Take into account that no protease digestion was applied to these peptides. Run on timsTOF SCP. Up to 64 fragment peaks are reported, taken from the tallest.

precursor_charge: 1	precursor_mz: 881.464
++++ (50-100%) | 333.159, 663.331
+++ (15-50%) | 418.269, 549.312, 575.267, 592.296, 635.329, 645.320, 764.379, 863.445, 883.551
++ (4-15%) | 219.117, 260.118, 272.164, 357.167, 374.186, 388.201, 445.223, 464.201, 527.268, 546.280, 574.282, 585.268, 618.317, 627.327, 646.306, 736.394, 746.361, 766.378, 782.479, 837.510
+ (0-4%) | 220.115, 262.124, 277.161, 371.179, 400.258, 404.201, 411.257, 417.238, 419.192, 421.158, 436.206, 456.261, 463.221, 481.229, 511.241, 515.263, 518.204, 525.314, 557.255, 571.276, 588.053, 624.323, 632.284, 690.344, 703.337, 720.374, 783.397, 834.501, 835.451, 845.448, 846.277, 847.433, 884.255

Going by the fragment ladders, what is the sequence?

From precursor m/z 881.464 and charge 1+, the neutral mass comes to 880.457 Da.

From the N-terminus, the b series, with one proton (1.007) as its origin:
b2 219.117: +218.110 = a gap that could be A + F
b3 333.159: +114.042 = N
b4 464.201: +131.042 = M
b5 592.296: +128.095 = K
b6 663.331: +71.035 = A
b7 764.379: +101.048 = T
Remainder from the last b ion to MH+ minus water: 99.07 = V

What the steps support is <gap 218.110>NMKATV; they leave the rest open.

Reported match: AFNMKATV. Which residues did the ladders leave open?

AF accounts for the 218.110 gap (calc. 218.106).
Its calculated mass is 880.448 Da, and the precursor gives 880.457.

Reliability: 0.99
Peak identities: 418.269 -> y(4), 549.312 -> y(5), 219.117 -> b(2), 333.159 -> b(3), 464.201 -> b(4), 592.296 -> b(5), 663.331 -> b(6), 764.379 -> b(7), 272.164 -> y(3)-H2O, 400.258 -> y(4)-H2O, 574.282 -> b(5)-H2O, 575.267 -> b(5)-NH3, 645.320 -> b(6)-H2O, 646.306 -> b(6)-NH3, 436.206 -> a(4), 736.394 -> a(7), 863.445 -> prec-H2O, 262.124 -> FN internal, 374.186 -> NMK internal, 445.223 -> NMKA internal